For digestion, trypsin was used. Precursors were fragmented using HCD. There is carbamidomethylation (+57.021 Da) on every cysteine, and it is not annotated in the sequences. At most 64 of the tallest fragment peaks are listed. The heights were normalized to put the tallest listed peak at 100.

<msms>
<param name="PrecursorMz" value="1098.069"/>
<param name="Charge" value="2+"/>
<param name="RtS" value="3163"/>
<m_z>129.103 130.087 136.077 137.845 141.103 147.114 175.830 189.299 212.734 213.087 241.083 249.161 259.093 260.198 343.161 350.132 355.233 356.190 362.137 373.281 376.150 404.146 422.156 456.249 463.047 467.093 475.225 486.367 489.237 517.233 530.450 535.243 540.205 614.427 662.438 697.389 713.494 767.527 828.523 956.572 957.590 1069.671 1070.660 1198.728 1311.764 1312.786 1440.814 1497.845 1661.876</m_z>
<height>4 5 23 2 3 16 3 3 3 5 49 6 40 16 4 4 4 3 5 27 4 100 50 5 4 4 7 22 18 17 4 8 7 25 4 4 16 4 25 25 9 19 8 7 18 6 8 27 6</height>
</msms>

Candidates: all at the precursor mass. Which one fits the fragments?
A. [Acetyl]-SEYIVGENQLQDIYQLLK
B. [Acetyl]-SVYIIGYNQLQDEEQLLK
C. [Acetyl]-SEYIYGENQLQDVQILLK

[Acetyl]-SEYIYGENQLQDVQILLK, candidate C.

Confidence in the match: near certain
Annotation: 404.146 (b3-H2O), 422.156 (b3), 241.083 (b2-H2O), 259.093 (b2), 373.281 (y3), 1497.845 (y13), 956.572 (y8), 614.427 (y5), 828.523 (y7), 136.077 (Imm-Y), 486.367 (y4), 1069.671 (y9), 1311.764 (y11), 517.233 (b4-H2O), 147.114 (y1), 260.198 (y2), 713.494 (y6), 535.243 (b4), 1440.814 (y12), 130.087 (y1-NH3), 456.249 (int. LQDV), 343.161 (int. QDV), 129.103 (y1-H2O), 355.233 (int. QIL)